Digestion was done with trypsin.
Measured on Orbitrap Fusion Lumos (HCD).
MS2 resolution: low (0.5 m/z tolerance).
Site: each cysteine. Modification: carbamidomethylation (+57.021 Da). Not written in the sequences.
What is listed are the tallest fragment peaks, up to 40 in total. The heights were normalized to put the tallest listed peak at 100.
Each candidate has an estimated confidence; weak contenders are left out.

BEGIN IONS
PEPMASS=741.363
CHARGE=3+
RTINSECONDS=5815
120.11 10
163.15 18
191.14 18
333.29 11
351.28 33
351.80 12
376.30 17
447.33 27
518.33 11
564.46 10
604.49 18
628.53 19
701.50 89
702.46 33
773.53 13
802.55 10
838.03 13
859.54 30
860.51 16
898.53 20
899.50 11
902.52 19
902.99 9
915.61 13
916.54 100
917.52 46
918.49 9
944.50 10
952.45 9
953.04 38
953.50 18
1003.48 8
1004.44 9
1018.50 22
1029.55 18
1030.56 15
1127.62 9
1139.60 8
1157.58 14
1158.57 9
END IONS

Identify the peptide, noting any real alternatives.
(carb)-FGQAATM(ox)EGIGAIGGTPPAFNR
Match confidence: fairly confident

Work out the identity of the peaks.
y(9) (916.54); y(6) (701.50); y(9) 13C (917.52); y(6) 13C (702.46); y(6)^2 (351.28); y(8) (859.54); b(4) (447.33); y(9)-H2O (898.53); y(10) (1029.55); y(5) (604.49); b(1) (191.14); a(1) (163.15); b(3) (376.30); y(8) 13C (860.51); y(10) 13C (1030.56); y(12) (1157.58); b(5) (518.33); imm. F (120.11); y(7) (802.55); y(12) 13C (1158.57); b(9) (952.45)

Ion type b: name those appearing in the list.
b1, b3, b4, b5 and b9.

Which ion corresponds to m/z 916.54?
Ion y(9) is the peak at m/z 916.54: the last 9 residues (GGTPPAFNR), charge 1+.

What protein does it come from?
Non-POU domain-containing octamer-binding protein (NONO, Q15233), residues 435 to 456.

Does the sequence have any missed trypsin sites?
There are none.